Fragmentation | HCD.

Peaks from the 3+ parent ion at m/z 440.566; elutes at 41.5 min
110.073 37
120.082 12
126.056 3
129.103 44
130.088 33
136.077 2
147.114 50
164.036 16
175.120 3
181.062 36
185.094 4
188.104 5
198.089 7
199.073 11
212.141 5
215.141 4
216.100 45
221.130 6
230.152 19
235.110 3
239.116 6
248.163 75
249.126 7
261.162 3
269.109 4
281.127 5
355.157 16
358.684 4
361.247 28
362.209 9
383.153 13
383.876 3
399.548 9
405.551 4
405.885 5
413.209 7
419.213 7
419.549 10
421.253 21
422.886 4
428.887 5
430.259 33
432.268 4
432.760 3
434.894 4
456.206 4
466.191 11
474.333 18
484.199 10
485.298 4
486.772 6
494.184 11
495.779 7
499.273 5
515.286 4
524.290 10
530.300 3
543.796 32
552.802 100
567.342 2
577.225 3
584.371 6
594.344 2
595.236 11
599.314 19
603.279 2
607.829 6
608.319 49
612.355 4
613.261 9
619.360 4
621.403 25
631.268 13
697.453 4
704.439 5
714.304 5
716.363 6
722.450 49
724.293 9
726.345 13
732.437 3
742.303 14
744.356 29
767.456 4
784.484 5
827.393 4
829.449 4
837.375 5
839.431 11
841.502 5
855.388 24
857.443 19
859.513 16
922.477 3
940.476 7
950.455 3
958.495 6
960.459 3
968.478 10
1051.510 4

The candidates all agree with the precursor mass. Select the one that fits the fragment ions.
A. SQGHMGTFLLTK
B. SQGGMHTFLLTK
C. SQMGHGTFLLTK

Chosen: B (SQGGMHTFLLTK).

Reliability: 99%
Annotated peaks:
* 147.114 = y1
* 248.163 = y2
* 361.247 = y3
* 474.333 = y4
* 621.403 = y5
* 722.450 = y6
* 859.513 = y7
* 430.259 = y7²⁺
* 495.779 = y8²⁺
* 524.290 = y9²⁺
* 552.802 = y10²⁺
* 216.100 = b2
* 129.103 = y1-H2O
* 130.088 = y1-NH3
* 230.152 = y2-H2O
* 704.439 = y6-H2O
* 841.502 = y7-H2O
* 421.253 = y7-H2O²⁺
* 486.772 = y8-H2O²⁺
* 515.286 = y9-H2O²⁺
* 543.796 = y10-H2O²⁺
* 607.829 = y11-H2O²⁺
* 608.319 = y11-NH3²⁺
* 198.089 = b2-H2O
* 199.073 = b2-NH3
* 188.104 = a2
* 434.894 = precursor-NH3³⁺
* 215.141 = internal LT
* 221.130 = internal TF-CO
* 239.116 = internal HT
* 249.126 = internal TF
* 261.162 = internal FL
* 269.109 = internal MH
* 362.209 = internal TFL
* 383.153 = internal GGMH
* 499.273 = internal HTFL
* 110.073 = Imm-H
* 120.082 = Imm-F